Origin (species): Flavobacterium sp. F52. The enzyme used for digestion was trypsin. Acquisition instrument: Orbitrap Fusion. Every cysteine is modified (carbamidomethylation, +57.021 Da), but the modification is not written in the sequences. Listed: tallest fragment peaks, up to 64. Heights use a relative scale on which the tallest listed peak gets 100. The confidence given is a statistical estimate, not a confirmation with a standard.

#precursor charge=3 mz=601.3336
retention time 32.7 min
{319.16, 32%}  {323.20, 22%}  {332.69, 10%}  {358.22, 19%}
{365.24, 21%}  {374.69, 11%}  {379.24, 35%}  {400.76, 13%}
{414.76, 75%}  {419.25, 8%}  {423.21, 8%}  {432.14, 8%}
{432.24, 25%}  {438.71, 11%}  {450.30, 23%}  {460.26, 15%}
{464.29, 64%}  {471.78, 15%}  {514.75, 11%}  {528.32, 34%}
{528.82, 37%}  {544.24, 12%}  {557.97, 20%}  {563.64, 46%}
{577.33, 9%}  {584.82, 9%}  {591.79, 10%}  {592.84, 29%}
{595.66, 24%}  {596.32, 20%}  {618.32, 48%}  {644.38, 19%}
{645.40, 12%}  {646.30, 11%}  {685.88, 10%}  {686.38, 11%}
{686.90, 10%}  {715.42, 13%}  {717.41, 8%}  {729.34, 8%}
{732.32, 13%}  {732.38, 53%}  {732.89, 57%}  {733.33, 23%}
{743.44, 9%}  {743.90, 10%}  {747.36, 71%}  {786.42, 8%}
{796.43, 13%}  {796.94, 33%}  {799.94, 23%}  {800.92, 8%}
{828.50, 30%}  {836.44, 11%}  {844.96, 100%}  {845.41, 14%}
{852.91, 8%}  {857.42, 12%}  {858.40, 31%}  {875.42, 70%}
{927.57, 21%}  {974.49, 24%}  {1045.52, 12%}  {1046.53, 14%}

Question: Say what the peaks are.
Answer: 844.96 y15²⁺, 414.76 b8²⁺, 747.36 y6, 875.42 y7, 464.29 b9²⁺, 732.89 y13²⁺ iso1, 732.38 y13²⁺, 618.32 y5, 563.64 y15³⁺, 528.82 b10²⁺ iso1, 379.24 b7²⁺, 528.32 b10²⁺, 319.16 y3, 858.40 y7-NH3, 828.50 b8, 592.84 b11²⁺, 432.24 y4, 595.66 precursor-NH3³⁺, 974.49 y8, 799.94 b14²⁺, 927.57 b9, 644.38 b6, 460.26 internal-PKPH, 1046.53 y9 iso1, 796.43 y14²⁺, 857.42 y7-H2O, 544.24 internal-EWLD, 1045.52 y9, 686.38 b12²⁺ iso1, 836.44 y15-NH3²⁺, 514.75 y9-NH3²⁺, 685.88 b12²⁺, 729.34 y6-H2O

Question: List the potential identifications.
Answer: LPKPHALAVQEWLDGK (0.99)